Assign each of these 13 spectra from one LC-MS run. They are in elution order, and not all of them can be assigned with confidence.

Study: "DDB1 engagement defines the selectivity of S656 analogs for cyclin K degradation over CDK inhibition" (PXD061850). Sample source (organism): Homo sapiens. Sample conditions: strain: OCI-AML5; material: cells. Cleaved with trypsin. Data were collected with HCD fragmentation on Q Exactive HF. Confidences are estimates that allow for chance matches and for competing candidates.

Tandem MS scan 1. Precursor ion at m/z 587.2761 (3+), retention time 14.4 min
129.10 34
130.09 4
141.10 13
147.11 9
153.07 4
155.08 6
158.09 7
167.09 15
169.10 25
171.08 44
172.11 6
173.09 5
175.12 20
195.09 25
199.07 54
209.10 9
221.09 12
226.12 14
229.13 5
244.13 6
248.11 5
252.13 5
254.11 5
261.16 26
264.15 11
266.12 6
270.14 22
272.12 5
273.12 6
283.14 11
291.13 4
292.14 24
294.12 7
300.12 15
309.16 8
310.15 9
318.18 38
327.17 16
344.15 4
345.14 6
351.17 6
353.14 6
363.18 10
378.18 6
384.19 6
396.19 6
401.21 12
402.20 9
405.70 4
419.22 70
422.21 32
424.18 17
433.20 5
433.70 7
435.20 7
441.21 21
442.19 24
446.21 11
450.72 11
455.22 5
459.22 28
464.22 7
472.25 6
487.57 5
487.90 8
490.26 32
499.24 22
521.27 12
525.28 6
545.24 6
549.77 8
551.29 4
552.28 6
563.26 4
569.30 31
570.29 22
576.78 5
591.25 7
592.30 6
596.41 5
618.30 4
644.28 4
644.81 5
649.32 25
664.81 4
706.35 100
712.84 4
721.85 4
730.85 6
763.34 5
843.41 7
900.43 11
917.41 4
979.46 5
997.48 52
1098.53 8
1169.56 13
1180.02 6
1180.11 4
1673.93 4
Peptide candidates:
1. [Delta:H(2)C(2)]-GDTPGHATPGHGGATSSAR, 90%
Explained intensity: 46%
Assigned peaks:
| m/z | ion |
|---|---|
| 158.09 | y1-NH3 |
| 171.08 | a2 |
| 175.12 | y1 |
| 199.07 | b2 |
| 229.13 | y2-NH3 |
| 252.13 | y5-H2O++ |
| 266.12 | internal GHA |
| 270.14 | internal ATP |
| 272.12 | a3 |
| 292.14 | internal PGH |
| 300.12 | b3 |
| 310.15 | internal HAT |
| 327.17 | internal ATPG |
| 363.18 | internal PGHA |
| 422.21 | y9++ |
| 450.72 | y10++ |
| 464.22 | internal PGHAT |
| 487.57 | y16+++ |
| 487.90 | y16+++ M+1 |
| 499.24 | y11++ |
| 521.27 | y5 |
| 549.77 | y12++ |
| 563.26 | a6 |
| 591.25 | b6 |
| 592.30 | y6 |
| 644.28 | b7-H2O |
| 644.81 | y14-H2O++ |
| 649.32 | y7 |
| 706.35 | y8 |
| 721.85 | y16-H2O++ |
| 730.85 | y16++ |
| 763.34 | b8 |
| 843.41 | y9 |
| 900.43 | y10 |
| 917.41 | b10 |
| 979.46 | y11-H2O |
| 997.48 | y11 |
| 1098.53 | y12 |
| 1169.56 | y13 |

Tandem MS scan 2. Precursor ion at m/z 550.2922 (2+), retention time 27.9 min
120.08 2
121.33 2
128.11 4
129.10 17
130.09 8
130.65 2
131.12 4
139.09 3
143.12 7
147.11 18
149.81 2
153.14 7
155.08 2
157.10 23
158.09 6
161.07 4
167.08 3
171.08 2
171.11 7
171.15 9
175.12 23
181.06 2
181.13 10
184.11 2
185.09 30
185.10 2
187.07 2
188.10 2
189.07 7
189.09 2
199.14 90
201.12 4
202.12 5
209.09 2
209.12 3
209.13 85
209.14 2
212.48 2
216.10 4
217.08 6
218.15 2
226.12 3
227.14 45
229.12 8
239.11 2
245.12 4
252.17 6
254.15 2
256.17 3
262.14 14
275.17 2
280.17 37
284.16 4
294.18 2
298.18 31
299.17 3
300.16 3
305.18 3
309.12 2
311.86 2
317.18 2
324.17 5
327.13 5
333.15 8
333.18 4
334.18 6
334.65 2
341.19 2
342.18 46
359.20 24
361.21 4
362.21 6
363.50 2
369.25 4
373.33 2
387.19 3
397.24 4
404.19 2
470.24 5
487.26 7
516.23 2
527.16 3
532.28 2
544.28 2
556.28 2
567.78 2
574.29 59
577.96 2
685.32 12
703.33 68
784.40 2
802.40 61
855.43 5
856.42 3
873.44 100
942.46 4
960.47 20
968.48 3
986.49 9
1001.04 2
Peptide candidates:
1. [Delta:H(2)C(2)]-ISAVESQPSR, 85%
Explained intensity: 78%
Assigned peaks:
| m/z | ion |
|---|---|
| 143.12 | internal AV-CO |
| 157.10 | internal PS-CO |
| 158.09 | y1-NH3 |
| 167.08 | internal PS-H2O |
| 171.11 | internal AV |
| 175.12 | y1 |
| 185.09 | internal PS |
| 188.10 | internal SQ-CO |
| 189.09 | internal ES-CO |
| 199.14 | a2 |
| 201.12 | internal VE-CO |
| 209.13 | b2-H2O |
| 216.10 | internal SQ |
| 217.08 | internal ES |
| 226.12 | internal QP |
| 227.14 | b2 |
| 229.12 | internal VE |
| 245.12 | y2-NH3 |
| 280.17 | b3-H2O |
| 298.18 | b3 |
| 300.16 | internal AVE |
| 341.19 | y3-H2O |
| 342.18 | y3-NH3 |
| 359.20 | y3 |
| 369.25 | a4 |
| 387.19 | internal SAVE |
| 397.24 | b4 |
| 470.24 | y4-NH3 |
| 487.26 | y4 |
| 556.28 | y5-H2O |
| 574.29 | y5 |
| 685.32 | y6-H2O |
| 703.33 | y6 |
| 784.40 | y7-H2O |
| 802.40 | y7 |
| 855.43 | y8-H2O |
| 856.42 | y8-NH3 |
| 873.44 | y8 |
| 942.46 | y9-H2O |
| 960.47 | y9 |

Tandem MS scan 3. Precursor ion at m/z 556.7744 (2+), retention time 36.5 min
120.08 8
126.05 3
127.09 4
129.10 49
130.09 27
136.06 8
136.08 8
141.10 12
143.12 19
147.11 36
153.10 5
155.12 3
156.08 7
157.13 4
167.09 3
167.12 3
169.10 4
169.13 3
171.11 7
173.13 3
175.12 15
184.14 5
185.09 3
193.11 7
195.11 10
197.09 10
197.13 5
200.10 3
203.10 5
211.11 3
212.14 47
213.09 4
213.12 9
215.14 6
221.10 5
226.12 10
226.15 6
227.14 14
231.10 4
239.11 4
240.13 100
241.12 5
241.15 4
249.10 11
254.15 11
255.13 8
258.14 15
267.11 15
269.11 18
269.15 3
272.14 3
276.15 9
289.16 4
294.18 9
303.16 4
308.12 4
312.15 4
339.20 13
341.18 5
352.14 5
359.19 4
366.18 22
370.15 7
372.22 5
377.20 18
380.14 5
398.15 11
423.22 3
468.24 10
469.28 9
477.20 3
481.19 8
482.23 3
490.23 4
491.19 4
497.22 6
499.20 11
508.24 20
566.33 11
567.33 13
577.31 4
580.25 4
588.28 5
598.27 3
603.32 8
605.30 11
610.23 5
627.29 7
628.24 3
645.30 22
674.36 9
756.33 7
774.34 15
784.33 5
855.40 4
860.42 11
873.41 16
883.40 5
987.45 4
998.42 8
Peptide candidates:
1. [Delta:H(2)C(2)]-VNVEHMTEK, 90%
Explained intensity: 59%
Assigned peaks:
| m/z | ion |
|---|---|
| 129.10 | y1-H2O |
| 130.09 | y1-NH3 |
| 147.11 | y1 |
| 203.10 | internal TE-CO |
| 212.14 | a2 |
| 213.09 | internal TE-H2O |
| 231.10 | internal TE |
| 239.11 | internal EH-CO |
| 240.13 | b2 |
| 249.10 | internal EH-H2O |
| 258.14 | y2-H2O |
| 267.11 | internal EH |
| 269.11 | internal HM |
| 276.15 | y2 |
| 303.16 | b5++ |
| 339.20 | b3 |
| 352.14 | internal HMT-H2O |
| 359.19 | y3-H2O |
| 366.18 | internal VEH |
| 370.15 | internal HMT |
| 377.20 | y3 |
| 380.14 | internal EHM-H2O |
| 398.15 | internal EHM |
| 468.24 | b4 |
| 490.23 | y4-H2O |
| 497.22 | internal VEHM |
| 499.20 | internal EHMT |
| 508.24 | y4 |
| 577.31 | a5 |
| 588.28 | b5-NH3 |
| 605.30 | b5 |
| 627.29 | y5-H2O |
| 645.30 | y5 |
| 756.33 | y6-H2O |
| 774.34 | y6 |
| 855.40 | y7-H2O |
| 873.41 | y7 |
| 987.45 | y8 |

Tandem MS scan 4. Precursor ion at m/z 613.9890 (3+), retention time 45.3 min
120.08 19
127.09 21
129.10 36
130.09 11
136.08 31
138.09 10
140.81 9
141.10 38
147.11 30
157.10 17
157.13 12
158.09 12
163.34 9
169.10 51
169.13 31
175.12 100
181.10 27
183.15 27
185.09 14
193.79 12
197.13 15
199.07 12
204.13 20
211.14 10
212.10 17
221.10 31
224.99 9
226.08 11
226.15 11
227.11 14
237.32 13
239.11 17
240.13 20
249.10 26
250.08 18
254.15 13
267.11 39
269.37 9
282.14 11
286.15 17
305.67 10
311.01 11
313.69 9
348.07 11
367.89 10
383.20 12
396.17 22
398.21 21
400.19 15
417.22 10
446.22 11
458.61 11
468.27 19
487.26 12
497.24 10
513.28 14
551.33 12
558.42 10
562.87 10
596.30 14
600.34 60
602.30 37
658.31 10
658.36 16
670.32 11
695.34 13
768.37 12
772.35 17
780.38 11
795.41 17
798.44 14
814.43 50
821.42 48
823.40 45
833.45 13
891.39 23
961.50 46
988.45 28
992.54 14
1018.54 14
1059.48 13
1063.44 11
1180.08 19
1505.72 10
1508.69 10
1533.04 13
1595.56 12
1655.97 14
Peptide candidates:
1. [Delta:H(2)C(2)]-EGQRPTQPVYQIQNR, 85%
Explained intensity: 23%
Assigned peaks:
| m/z | ion |
|---|---|
| 136.08 | immonium Y |
| 158.09 | y1-NH3 |
| 175.12 | y1 |
| 185.09 | a2 |
| 400.19 | y3-NH3 |
| 417.22 | y3 |
| 497.24 | b4 |
| 513.28 | y4-NH3 |
| 658.36 | y5 |
| 695.34 | b6 |
| 795.41 | a7 |
| 814.43 | y13++ |
| 821.42 | y6 |
| 823.40 | b7 |

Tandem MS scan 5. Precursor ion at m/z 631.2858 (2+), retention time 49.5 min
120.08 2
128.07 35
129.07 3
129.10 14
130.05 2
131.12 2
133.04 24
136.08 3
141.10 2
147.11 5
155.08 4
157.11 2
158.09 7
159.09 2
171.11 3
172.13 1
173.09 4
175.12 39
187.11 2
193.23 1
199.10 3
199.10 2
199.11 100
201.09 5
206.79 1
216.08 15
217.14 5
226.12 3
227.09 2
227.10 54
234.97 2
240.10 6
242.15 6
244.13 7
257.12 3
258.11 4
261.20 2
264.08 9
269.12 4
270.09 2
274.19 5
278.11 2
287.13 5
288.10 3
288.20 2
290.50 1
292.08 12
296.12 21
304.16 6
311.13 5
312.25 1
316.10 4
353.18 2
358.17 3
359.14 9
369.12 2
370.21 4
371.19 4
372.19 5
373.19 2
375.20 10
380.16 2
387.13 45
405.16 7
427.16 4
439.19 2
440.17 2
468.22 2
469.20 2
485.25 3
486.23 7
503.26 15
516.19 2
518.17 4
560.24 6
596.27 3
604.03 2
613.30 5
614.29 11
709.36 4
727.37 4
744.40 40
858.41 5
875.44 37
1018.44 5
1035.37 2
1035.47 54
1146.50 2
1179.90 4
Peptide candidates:
1. [Delta:H(2)C(2)]-AEC[Carbamidomethyl]MLQQAER, 90%
Explained intensity: 71%
Assigned peaks:
| m/z | ion |
|---|---|
| 133.04 | immonium C(cam) |
| 157.11 | y1-H2O |
| 158.09 | y1-NH3 |
| 173.09 | internal AE-CO |
| 175.12 | y1 |
| 199.11 | a2 |
| 201.09 | internal AE |
| 227.10 | b2 |
| 242.15 | internal LQ |
| 257.12 | internal QQ |
| 264.08 | internal C[Carbamidomethyl]M-CO |
| 287.13 | y2-NH3 |
| 292.08 | internal C[Carbamidomethyl]M |
| 304.16 | y2 |
| 358.17 | y3-NH3 |
| 359.14 | a3 |
| 369.12 | b3-H2O |
| 370.21 | internal LQQ |
| 373.19 | internal MLQ |
| 375.20 | y3 |
| 387.13 | b3 |
| 405.16 | internal C[Carbamidomethyl]ML |
| 485.25 | y4-H2O |
| 486.23 | y4-NH3 |
| 503.26 | y4 |
| 518.17 | b4 |
| 613.30 | y5-H2O |
| 614.29 | y5-NH3 |
| 727.37 | y6-NH3 |
| 744.40 | y6 |
| 858.41 | y7-NH3 |
| 875.44 | y7 |
| 1018.44 | y8-NH3 |
| 1035.47 | y8 |
| 1146.50 | y9-H2O |

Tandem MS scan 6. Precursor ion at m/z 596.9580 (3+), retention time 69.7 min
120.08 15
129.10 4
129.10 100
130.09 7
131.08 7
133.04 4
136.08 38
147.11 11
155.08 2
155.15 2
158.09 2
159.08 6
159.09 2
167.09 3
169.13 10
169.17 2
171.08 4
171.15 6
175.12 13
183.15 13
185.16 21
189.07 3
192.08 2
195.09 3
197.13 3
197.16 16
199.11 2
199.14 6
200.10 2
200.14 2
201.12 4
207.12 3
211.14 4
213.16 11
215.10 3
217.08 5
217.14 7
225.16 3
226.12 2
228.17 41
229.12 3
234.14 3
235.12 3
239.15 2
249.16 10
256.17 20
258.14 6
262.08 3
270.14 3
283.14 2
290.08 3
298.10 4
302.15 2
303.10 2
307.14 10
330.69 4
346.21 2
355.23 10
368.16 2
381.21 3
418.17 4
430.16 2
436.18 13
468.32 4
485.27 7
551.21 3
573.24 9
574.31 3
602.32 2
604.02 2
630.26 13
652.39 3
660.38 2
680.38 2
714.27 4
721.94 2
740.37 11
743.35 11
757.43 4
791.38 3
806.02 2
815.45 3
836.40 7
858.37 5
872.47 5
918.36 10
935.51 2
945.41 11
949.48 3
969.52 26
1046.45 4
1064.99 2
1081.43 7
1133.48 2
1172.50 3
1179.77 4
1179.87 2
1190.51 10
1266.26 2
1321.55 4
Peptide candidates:
1. [Carbamidomethyl]-VVVLMGSTSDLGHC[Carbamidomethyl]EK, 70%
Assigned peaks:
| m/z | ion |
|---|---|
| 129.10 | a1 |
| 130.09 | y1-NH3 |
| 133.04 | immonium C(cam) |
| 147.11 | y1 |
| 167.09 | internal GH-CO |
| 171.15 | internal VV-CO |
| 185.16 | internal VL-CO |
| 189.07 | internal MG |
| 195.09 | internal GH |
| 199.14 | internal VV |
| 201.12 | internal DL-CO |
| 213.16 | internal VL |
| 228.17 | a2 |
| 229.12 | internal DL |
| 256.17 | b2 |
| 258.14 | y2-H2O |
| 262.08 | internal C[Carbamidomethyl]E-CO |
| 290.08 | internal C[Carbamidomethyl]E |
| 298.10 | internal HC[Carbamidomethyl] |
| 302.15 | internal LMG |
| 355.23 | b3 |
| 418.17 | y3-H2O |
| 436.18 | y3 |
| 468.32 | b4 |
| 573.24 | y4 |
| 630.26 | y5 |
| 743.35 | y6 |
| 858.37 | y7 |
| 945.41 | y8 |
| 1046.45 | y9 |
| 1133.48 | y10 |
| 1172.50 | y11-H2O |
| 1190.51 | y11 |
| 1321.55 | y12 |

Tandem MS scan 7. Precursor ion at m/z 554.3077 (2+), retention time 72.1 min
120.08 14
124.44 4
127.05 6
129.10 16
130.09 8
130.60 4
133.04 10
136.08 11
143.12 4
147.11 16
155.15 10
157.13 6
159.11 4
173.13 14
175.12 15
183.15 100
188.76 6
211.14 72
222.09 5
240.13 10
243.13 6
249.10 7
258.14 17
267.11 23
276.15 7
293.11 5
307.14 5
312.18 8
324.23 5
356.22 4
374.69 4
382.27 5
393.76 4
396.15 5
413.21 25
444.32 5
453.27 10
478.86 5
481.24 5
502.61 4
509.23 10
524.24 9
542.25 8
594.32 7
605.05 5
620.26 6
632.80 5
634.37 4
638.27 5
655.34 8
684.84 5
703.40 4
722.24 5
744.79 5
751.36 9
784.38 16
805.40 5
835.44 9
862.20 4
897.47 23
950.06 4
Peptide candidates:
1. [Delta:H(2)C(2)]-LALELEHEK, 85%
Explained intensity: 61%
Assigned peaks:
| m/z | ion |
|---|---|
| 129.10 | y1-H2O |
| 130.09 | y1-NH3 |
| 147.11 | y1 |
| 183.15 | a2 |
| 211.14 | b2 |
| 243.13 | internal LE |
| 249.10 | internal EH-H2O |
| 258.14 | y2-H2O |
| 267.11 | internal EH |
| 276.15 | y2 |
| 324.23 | b3 |
| 356.22 | internal LEL |
| 396.15 | internal EHE |
| 413.21 | y3 |
| 453.27 | b4 |
| 509.23 | internal ELEH |
| 524.24 | y4-H2O |
| 542.25 | y4 |
| 655.34 | y5 |
| 784.38 | y6 |
| 897.47 | y7 |

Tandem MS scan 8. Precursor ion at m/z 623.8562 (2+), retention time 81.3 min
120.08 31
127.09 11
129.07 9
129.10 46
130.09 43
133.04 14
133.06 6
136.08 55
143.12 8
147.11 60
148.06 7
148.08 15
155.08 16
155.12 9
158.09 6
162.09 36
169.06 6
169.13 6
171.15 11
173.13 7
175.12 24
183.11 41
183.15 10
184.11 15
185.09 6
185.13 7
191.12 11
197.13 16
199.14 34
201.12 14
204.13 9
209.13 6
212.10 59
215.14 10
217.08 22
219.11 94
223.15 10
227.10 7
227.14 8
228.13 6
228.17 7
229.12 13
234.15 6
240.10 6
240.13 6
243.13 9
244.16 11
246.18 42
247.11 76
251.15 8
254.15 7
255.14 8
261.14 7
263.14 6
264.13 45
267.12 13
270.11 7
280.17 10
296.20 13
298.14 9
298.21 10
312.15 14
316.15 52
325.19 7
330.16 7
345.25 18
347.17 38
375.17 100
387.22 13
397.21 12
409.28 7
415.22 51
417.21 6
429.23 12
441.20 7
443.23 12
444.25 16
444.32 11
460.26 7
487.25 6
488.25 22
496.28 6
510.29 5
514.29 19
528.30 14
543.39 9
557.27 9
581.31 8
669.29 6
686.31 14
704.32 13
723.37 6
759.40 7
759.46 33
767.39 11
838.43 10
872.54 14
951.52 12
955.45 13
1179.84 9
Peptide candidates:
1. [Delta:H(2)C(2)]-YGQISEVVVVK, 90%
Explained intensity: 51%
Assigned peaks:
| m/z | ion |
|---|---|
| 129.10 | y1-H2O |
| 130.09 | y1-NH3 |
| 136.08 | immonium Y |
| 147.11 | y1 |
| 162.09 | a1 |
| 219.11 | a2 |
| 228.17 | y2-H2O |
| 246.18 | y2 |
| 247.11 | b2 |
| 298.14 | internal SEV-H2O |
| 298.21 | internal VVV |
| 312.15 | internal ISE-H2O |
| 316.15 | internal SEV |
| 330.16 | internal ISE |
| 345.25 | y3 |
| 347.17 | a3 |
| 375.17 | b3 |
| 415.22 | internal SEVV |
| 429.23 | internal ISEV |
| 444.32 | y4 |
| 460.26 | a4 |
| 488.25 | b4 |
| 543.39 | y5 |
| 557.27 | b5-H2O |
| 686.31 | b6-H2O |
| 704.32 | b6 |
| 759.46 | y7 |
| 872.54 | y8 |

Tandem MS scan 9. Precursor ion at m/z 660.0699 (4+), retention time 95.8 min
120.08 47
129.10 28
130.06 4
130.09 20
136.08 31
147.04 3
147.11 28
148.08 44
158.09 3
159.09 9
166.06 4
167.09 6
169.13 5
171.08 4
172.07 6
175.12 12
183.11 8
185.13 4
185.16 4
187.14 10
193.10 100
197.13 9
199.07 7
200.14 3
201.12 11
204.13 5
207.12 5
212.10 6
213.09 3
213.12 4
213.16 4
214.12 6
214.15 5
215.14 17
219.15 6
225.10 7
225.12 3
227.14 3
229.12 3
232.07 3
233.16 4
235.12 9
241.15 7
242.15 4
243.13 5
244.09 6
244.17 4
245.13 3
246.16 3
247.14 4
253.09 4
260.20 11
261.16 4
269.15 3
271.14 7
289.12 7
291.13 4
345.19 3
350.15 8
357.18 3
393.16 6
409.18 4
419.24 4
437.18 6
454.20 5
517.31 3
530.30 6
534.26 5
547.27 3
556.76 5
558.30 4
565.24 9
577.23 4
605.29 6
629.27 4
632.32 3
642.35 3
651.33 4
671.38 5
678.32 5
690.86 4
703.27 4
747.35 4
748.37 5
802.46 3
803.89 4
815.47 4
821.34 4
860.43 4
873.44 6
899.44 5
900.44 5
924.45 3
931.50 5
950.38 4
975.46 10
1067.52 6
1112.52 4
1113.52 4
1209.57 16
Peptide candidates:
1. [Carbamidomethyl]-YPDSHQLFVGNLPHDIDENELK, 30%
2. YPDSH[Carbamidomethyl]QLFVGNLPHDIDENELK, 10%
Positional isomers that this scan does not fully resolve.
Assigned peaks for the first candidate:
| m/z | ion |
|---|---|
| 120.08 | immonium F |
| 129.10 | y1-H2O |
| 130.09 | y1-NH3 |
| 136.08 | immonium Y |
| 147.11 | y1 |
| 193.10 | a1 |
| 260.20 | y2 |
| 271.14 | internal VGN |
| 350.15 | internal PHD |
| 357.18 | internal NEL |
| 393.16 | b6++ |
| 437.18 | internal PDSH |
| 556.76 | y9++ |
| 565.24 | internal PDSHQ |
| 605.29 | y10++ |
| 632.32 | y5 |
| 678.32 | internal PDSHQL |
| 747.35 | y6 |
| 860.43 | y7 |
| 975.46 | y8 |
| 1112.52 | y9 |
| 1113.52 | y9 M+1 |
| 1209.57 | y10 |

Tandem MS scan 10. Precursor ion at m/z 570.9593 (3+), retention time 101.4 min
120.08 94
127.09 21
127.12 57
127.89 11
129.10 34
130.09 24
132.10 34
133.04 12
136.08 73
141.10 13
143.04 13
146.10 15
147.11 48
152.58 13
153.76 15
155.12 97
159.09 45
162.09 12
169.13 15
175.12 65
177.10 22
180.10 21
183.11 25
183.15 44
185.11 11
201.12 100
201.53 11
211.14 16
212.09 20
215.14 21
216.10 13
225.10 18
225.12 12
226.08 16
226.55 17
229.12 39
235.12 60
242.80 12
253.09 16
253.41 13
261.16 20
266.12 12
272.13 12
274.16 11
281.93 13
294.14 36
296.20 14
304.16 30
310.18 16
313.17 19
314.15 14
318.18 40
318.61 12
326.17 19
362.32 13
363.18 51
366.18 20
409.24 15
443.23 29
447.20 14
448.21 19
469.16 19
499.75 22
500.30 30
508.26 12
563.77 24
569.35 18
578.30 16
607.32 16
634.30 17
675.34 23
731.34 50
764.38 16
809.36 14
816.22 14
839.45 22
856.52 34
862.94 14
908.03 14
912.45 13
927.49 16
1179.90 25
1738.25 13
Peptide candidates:
1. [Delta:H(2)C(2)]-KYPYWPHQPIENL, 80%
Assigned peaks:
| m/z | ion |
|---|---|
| 127.12 | a1 |
| 132.10 | y1 |
| 136.08 | immonium Y |
| 155.12 | b1 |
| 159.09 | immonium W |
| 229.12 | y2-NH3 |
| 318.18 | b2 |
| 363.18 | internal PHQ |
| 447.20 | internal PYW |
| 499.75 | b7++ |
| 563.77 | b8++ |
| 578.30 | b4 |
| 764.38 | b5 |

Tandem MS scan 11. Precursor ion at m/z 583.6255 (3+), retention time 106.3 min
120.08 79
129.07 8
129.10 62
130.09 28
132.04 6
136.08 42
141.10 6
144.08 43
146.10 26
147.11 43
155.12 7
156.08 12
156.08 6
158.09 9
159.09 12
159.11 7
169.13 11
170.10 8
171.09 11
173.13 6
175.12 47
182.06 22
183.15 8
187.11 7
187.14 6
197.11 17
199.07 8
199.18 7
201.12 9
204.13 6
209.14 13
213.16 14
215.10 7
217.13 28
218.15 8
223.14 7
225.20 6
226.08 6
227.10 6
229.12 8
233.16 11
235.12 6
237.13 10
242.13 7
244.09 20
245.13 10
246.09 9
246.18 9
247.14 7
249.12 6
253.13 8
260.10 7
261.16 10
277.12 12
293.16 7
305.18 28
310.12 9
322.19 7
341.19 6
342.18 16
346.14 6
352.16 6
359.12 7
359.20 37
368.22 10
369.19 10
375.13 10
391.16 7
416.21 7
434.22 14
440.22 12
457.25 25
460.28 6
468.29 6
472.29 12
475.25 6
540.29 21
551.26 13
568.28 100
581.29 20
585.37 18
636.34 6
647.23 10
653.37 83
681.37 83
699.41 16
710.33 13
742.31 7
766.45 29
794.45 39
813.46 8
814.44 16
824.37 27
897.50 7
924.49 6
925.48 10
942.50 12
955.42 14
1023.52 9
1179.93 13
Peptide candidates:
1. [Delta:H(2)C(2)]-RGEAQLLMNEFESAK, 85%
Explained intensity: 47%
Assigned peaks:
| m/z | ion |
|---|---|
| 120.08 | immonium F |
| 129.10 | y1-H2O |
| 130.09 | y1-NH3 |
| 147.11 | y1 |
| 201.12 | y2-NH3 |
| 218.15 | y2 |
| 305.18 | y3 |
| 341.19 | b6++ |
| 352.16 | b3-NH3 |
| 369.19 | b3 |
| 375.13 | internal MNE |
| 391.16 | internal NEF |
| 416.21 | y4-H2O |
| 434.22 | y4 |
| 440.22 | b4 |
| 540.29 | a5 |
| 551.26 | b5-NH3 |
| 568.28 | b5 |
| 581.29 | y5 |
| 653.37 | a6 |
| 681.37 | b6 |
| 710.33 | y6 |
| 766.45 | a7 |
| 794.45 | b7 |
| 824.37 | y7 |
| 955.42 | y8 |

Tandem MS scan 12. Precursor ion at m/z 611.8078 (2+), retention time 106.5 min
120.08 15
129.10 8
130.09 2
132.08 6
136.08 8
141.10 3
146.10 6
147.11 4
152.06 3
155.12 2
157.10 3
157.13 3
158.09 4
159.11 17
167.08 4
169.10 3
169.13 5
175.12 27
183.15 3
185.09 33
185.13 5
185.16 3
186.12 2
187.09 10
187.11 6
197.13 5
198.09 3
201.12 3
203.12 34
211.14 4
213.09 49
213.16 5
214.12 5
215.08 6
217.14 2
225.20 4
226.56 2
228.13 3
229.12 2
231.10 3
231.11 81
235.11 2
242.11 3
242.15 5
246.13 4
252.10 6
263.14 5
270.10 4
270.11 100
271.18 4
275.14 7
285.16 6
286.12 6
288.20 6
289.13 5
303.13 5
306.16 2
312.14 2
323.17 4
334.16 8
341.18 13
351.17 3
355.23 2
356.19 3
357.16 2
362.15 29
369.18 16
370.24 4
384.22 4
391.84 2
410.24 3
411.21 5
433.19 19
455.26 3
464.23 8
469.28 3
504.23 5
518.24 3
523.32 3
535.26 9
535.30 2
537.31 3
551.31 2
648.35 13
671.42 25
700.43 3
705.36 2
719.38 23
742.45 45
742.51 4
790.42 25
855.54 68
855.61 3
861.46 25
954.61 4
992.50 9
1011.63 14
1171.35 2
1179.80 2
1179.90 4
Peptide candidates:
1. [Delta:H(2)C(2)]-FGMAAALAGTMR, 85%
Explained intensity: 36%
Assigned peaks:
| m/z | ion |
|---|---|
| 120.08 | immonium F |
| 146.10 | a1 |
| 158.09 | y1-NH3 |
| 175.12 | y1 |
| 203.12 | a2 |
| 214.12 | internal AAA |
| 231.11 | b2 |
| 242.15 | internal LAG |
| 289.13 | y2-NH3 |
| 306.16 | y2 |
| 334.16 | a3 |
| 362.15 | b3 |
| 433.19 | b4 |
| 464.23 | y4 |
| 504.23 | b5 |
| 518.24 | y5-NH3 |
| 535.26 | y5 |
| 648.35 | y6 |
| 719.38 | y7 |
| 790.42 | y8 |
| 861.46 | y9 |
| 992.50 | y10 |

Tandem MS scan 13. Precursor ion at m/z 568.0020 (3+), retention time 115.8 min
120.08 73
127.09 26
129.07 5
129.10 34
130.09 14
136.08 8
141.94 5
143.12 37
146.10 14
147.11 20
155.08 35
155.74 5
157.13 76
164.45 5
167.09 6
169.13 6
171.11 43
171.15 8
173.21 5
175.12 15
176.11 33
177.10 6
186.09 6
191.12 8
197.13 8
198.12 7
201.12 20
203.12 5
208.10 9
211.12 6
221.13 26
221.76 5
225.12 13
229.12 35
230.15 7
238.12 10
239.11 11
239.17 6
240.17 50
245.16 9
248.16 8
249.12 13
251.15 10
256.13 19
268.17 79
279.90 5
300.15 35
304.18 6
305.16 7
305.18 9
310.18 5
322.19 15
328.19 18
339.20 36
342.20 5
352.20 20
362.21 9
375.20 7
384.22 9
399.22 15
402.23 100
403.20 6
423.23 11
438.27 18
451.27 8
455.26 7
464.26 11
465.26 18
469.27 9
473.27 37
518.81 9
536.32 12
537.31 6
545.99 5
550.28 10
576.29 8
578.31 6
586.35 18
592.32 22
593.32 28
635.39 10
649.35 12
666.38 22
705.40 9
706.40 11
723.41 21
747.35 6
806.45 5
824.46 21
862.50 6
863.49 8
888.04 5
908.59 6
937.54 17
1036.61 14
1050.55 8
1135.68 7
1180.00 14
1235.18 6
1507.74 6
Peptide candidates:
1. [Delta:H(2)C(2)]-LQAVEVVITHLAPGTK, 90%
Explained intensity: 47%
Assigned peaks:
| m/z | ion |
|---|---|
| 129.10 | y1-H2O |
| 130.09 | y1-NH3 |
| 147.11 | y1 |
| 230.15 | y2-H2O |
| 238.12 | internal PGT-H2O |
| 240.17 | a2 |
| 248.16 | y2 |
| 256.13 | internal PGT |
| 268.17 | b2 |
| 300.15 | internal AVE |
| 305.18 | y3 |
| 310.18 | internal VEV-H2O |
| 322.19 | internal HLA |
| 328.19 | internal VEV |
| 339.20 | b3 |
| 352.20 | internal ITH |
| 362.21 | y7++ |
| 384.22 | y4-H2O |
| 399.22 | internal AVEV |
| 402.23 | y4 |
| 423.23 | internal THLA |
| 438.27 | b4 |
| 451.27 | internal VITH |
| 455.26 | y5-H2O |
| 469.27 | y9++ |
| 473.27 | y5 |
| 518.81 | y10++ |
| 550.28 | b5-NH3 |
| 586.35 | y6 |
| 649.35 | b6-NH3 |
| 666.38 | b6 |
| 705.40 | y7-H2O |
| 723.41 | y7 |
| 806.45 | y8-H2O |
| 824.46 | y8 |
| 937.54 | y9 |
| 1036.61 | y10 |
| 1135.68 | y11 |